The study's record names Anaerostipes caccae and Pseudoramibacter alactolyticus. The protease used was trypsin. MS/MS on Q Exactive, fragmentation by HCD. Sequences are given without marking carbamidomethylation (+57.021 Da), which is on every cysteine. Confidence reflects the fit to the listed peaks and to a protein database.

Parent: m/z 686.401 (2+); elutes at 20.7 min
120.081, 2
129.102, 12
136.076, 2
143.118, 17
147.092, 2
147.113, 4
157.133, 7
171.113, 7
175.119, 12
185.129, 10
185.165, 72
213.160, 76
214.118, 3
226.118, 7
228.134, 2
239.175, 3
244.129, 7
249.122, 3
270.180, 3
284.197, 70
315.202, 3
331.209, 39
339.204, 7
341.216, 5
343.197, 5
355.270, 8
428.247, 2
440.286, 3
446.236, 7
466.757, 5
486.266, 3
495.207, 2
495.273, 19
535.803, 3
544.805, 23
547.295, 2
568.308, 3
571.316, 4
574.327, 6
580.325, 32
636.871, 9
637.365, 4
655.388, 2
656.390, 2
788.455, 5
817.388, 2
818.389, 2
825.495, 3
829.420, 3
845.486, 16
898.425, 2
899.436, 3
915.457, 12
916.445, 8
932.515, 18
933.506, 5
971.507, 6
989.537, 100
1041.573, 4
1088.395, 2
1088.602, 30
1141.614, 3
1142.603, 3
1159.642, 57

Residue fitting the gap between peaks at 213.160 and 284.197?
Measured gap 71.037 versus residue mass 71.037: a match to alanine (A).

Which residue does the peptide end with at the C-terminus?
K = lysine.

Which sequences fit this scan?
VIAVGSGEVIDGKK 99%

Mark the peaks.
989.537 = y10, 213.160 = b2, 185.165 = a2, 284.197 = b3, 1159.642 = y12, 580.325 = y12++, 1088.602 = y11, 544.805 = y11++, 495.273 = y10++, 932.515 = y9, 143.118 = internal-AV-CO, 845.486 = y8, 129.102 = y1-H2O, 185.129 = internal-IA, 636.871 = y13++, 171.113 = internal-AV, 157.133 = internal-IA-CO, 244.129 = internal-VGS, 971.507 = y10-H2O, 466.757 = y9++, 788.455 = y7, 147.113 = y1, 571.316 = y12-H2O++, 1141.614 = y12-H2O, 315.202 = y3-NH3, 486.266 = y10-H2O++, 1142.603 = y12-NH3, 535.803 = y11-H2O++, 440.286 = b5, 228.134 = internal-AVG

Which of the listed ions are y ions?
y1, y7, y8, y9, y10, y11, y12 and y13.

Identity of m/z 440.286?
m/z 440.286 corresponds to b5, i.e. the first 5 residues (VIAVG), charge 1+.

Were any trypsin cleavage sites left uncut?
Cleavage was missed after K13, for a total of 1.

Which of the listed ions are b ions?
b2, b3 and b5.